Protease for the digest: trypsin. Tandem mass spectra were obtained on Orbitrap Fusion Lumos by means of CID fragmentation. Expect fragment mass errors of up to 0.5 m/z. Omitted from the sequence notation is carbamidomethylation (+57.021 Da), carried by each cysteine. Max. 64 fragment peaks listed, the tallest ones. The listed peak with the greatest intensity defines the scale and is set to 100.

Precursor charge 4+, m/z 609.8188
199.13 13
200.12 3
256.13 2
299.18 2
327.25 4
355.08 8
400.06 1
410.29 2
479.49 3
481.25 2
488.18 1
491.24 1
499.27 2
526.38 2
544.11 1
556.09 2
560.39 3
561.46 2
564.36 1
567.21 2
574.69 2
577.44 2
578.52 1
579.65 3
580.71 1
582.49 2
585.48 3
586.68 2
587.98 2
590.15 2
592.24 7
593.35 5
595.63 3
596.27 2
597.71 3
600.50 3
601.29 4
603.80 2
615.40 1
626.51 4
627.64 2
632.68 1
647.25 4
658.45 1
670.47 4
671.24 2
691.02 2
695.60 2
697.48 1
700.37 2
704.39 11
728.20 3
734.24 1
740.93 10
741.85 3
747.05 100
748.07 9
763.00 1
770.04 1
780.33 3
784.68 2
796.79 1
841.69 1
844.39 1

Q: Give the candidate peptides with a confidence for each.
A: VVGATAGSDGKLESITLHTTGHER
How sure: 0.99
Other candidates: -

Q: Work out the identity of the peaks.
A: 199.13 = b_2; 256.13 = b_3; 327.25 = b_4; 499.27 = b_6; 691.02 = y_12++; 704.39 = y_20+++; 740.93 = y_22-H2O+++; 747.05 = y_22+++

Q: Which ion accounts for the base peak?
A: That peak, m/z 747.05, is y_22+++: the last 22 residues (GATAGSDGKLESITLHTTGHER), charge 3+.

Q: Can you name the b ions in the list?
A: b2, b3, b4 and b6.

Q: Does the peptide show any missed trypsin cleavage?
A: The missed-cleavage count is 1, with no cut after K11.